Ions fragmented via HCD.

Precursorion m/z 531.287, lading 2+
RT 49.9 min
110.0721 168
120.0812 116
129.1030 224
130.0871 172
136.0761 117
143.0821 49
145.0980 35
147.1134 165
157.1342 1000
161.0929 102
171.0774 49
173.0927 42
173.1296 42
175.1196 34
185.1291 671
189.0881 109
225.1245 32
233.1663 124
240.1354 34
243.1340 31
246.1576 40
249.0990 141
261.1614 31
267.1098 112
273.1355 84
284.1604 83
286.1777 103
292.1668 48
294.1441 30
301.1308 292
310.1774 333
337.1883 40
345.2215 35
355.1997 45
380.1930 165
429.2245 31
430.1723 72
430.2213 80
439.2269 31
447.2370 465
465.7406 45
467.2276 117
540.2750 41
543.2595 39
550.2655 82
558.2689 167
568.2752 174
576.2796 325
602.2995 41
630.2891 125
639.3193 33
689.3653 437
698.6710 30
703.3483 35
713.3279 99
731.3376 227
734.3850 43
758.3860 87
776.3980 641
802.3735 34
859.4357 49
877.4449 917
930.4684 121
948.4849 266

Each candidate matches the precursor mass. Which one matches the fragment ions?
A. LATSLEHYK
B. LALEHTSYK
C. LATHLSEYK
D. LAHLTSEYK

It's A: LATSLEHYK.

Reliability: 0.99
What each peak is: {"110.0721": "H immonium", "129.1030": "y1-H2O", "130.0871": "y1-NH3", "136.0761": "Y immonium", "145.0980": "int. AT-CO", "147.1134": "y1", "157.1342": "a2", "161.0929": "int. TS-CO", "171.0774": "int. TS-H2O", "173.0927": "int. AT", "185.1291": "b2", "189.0881": "int. TS", "225.1245": "int. LE-H2O", "243.1340": "int. LE", "249.0990": "int. EH-H2O", "267.1098": "int. EH", "273.1355": "int. HY-CO", "286.1777": "b3", "292.1668": "y2-H2O", "301.1308": "int. HY", "310.1774": "y2", "355.1997": "b4-H2O", "380.1930": "y6-NH3++", "429.2245": "y3-H2O", "430.1723": "int. EHY", "430.2213": "y7-H2O++", "439.2269": "y7++", "447.2370": "y3", "465.7406": "y8-H2O++", "467.2276": "int. SLEH", "543.2595": "int. LEHY", "558.2689": "y4-H2O", "576.2796": "y4", "689.3653": "y5", "734.3850": "b7-H2O", "758.3860": "y6-H2O", "776.3980": "y6", "859.4357": "y7-H2O", "877.4449": "y7", "930.4684": "y8-H2O", "948.4849": "y8"}